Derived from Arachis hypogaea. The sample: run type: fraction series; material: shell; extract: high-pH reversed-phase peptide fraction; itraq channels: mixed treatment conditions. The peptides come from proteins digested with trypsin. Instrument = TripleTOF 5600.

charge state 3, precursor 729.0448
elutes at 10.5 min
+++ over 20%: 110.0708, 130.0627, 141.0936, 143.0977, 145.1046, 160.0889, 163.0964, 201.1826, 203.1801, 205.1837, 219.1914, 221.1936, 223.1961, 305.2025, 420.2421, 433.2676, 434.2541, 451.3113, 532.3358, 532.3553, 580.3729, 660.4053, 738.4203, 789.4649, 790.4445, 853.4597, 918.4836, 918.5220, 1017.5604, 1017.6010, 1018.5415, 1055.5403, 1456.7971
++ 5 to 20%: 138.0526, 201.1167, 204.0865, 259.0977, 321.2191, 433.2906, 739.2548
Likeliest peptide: [iTRAQ8plex]-QVQEEVISDN[Deamidated]GTEK[iTRAQ8plex]
Confidence: good, 95%
Modifications: an iTRAQ 8-plex tag on the N-terminus, deamidation on N10 and an iTRAQ 8-plex tag on K14
Formula: C78[13C]14H153N23[15N]2O35
Monoisotopic mass: 2184.1371 Da
Precursor mass error: -11.2 ppm
Intensity explained: 31%
Bond coverage: 8 of 13
Peak labels: b1+ (433.2676); y1+ (451.3113); b2+ (532.3358); b3+ (660.4053); y4+ (738.4203); y5+ (853.4597); b5+ (918.4836); b6+ (1017.5604)